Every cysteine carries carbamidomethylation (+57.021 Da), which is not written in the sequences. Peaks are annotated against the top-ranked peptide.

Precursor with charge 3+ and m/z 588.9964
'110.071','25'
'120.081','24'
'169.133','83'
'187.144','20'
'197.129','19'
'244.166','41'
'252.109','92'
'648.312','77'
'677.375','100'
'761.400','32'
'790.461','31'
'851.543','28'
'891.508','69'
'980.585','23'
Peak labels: 677.375 [y(5)]; 790.461 [y(6) +I]; 891.508 [y(7) +T]; 252.109 [b(2) +HN]; 648.312 [b(6)]; 761.400 [b(7) +L]; 110.071 [imm H]; 120.081 [imm F]
Proposed sequence: HNPDLALLTINFLQR
Probability: 0.90
Other candidates: none
PTMs: none; Molecular formula: C80H129N23O22; Calculated monoisotopic mass: 1763.9683 Da; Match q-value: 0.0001; Measured neutral mass: 1763.967 Da

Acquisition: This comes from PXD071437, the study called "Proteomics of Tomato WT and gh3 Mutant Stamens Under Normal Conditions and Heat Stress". The sample was prepared from Solanum lycopersicum. Cleavage enzyme: trypsin. Data acquired on Q Exactive.